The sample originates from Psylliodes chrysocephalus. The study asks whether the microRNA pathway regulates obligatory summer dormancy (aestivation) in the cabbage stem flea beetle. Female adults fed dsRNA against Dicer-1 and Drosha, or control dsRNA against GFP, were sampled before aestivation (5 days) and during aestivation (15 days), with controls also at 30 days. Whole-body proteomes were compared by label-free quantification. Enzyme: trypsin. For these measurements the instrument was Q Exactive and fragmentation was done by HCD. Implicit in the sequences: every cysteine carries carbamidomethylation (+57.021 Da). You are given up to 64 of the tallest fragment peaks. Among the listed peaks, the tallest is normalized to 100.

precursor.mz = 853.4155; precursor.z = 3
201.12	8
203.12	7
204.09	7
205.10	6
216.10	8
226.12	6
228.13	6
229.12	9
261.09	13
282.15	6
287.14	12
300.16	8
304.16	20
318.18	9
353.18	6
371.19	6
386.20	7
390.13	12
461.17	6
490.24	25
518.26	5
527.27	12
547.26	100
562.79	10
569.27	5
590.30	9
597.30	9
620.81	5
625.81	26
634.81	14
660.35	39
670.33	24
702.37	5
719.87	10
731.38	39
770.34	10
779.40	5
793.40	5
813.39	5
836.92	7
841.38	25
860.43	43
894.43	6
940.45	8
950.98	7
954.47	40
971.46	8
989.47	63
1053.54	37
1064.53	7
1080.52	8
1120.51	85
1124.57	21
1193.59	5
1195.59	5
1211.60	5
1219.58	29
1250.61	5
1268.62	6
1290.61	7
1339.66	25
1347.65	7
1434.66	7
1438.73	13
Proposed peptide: IDQFHEALVASGAVMEEALGWER
Assignment confidence: firm, 99%
Monoisotopic mass: 2557.2271 Da
Precursor error: -1.0 ppm
Species: Psylliodes chrysocephalus
Order not shown by the fragments: I1-D2, Q3-E6, E22-R23
Matched peaks: 201.12 = a2 | 216.10 = ASG internal | 228.13 = GAV internal | 229.12 = b2 | 261.09 = ME internal | 287.14 = y2-NH3 | 304.16 = y2 | 390.13 = MEE internal | 461.17 = MEEA internal | 490.24 = y3 | 518.26 = b9-H2O^2 | 527.27 = b9^2 | 547.26 = y4 | 562.79 = b10^2 | 597.30 = b11-H2O^2 | 625.81 = b12-H2O^2 | 634.81 = b12^2 | 660.35 = y5 | 670.33 = b13^2 | 719.87 = b14^2 | 731.38 = y6 | 770.34 = b6 | 813.39 = a7 | 841.38 = b7 | 860.43 = y7 | 954.47 = b8 | 971.46 = y8-H2O | 989.47 = y8 | 1053.54 = b9 | 1120.51 = y9 | 1124.57 = b10 | 1193.59 = b11-H2O | 1211.60 = b11 | 1219.58 = y10 | 1250.61 = b12-H2O | 1268.62 = b12 | 1290.61 = y11 | 1339.66 = b13 | 1347.65 = y12 | 1434.66 = y13 | 1438.73 = b14